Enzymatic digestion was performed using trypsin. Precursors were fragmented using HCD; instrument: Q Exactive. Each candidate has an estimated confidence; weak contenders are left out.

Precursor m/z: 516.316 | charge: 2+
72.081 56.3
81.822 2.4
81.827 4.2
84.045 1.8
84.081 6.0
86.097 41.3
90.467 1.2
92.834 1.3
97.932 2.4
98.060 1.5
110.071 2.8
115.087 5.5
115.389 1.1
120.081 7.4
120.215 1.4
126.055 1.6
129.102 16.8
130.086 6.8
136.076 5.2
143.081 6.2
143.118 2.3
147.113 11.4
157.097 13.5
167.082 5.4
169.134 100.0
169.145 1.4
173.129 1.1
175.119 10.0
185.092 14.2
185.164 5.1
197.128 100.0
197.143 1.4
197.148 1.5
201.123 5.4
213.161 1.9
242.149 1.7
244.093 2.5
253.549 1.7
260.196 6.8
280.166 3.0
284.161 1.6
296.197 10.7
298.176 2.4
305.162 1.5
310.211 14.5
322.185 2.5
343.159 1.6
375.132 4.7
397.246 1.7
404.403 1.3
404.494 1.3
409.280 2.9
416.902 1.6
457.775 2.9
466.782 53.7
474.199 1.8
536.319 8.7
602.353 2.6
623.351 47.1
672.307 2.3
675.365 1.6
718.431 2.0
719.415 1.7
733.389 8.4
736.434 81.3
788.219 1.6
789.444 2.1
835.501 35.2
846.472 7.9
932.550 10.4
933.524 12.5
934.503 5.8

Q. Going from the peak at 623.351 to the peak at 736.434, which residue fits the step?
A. The residue mass of leucine or isoleucine (L/I) is 113.084, which matches the gap of 113.083.

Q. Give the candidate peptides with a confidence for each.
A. VPVLSTLFR, very high

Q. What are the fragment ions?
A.
  175.119 y1 +R
  322.185 y2 +F
  536.319 y4 +TL
  623.351 y5 +S
  736.434 y6 +L
  835.501 y7 +V
  932.550 y8 +P
  466.782 y8^2
  197.128 b2 +VP
  296.197 b3 +V
  409.280 b4 +L
  305.162 y2-17
  719.415 y6-17
  457.775 y8-18^2
  169.134 a2
  173.129 internal-LS-28
  185.164 internal-VL-28
  201.123 internal-LS
  213.161 internal-VL
  310.211 internal-PVL
  397.246 internal-PVLS
  72.081 imm. V
  86.097 imm. L/I
  120.081 imm. F

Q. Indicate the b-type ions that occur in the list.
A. b2, b3 and b4.

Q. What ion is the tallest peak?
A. That's a2 at m/z 169.134, in other words the first 2 residues (VP), charge 1+, minus CO.

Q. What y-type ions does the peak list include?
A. y1, y2, y4, y5, y6, y7 and y8.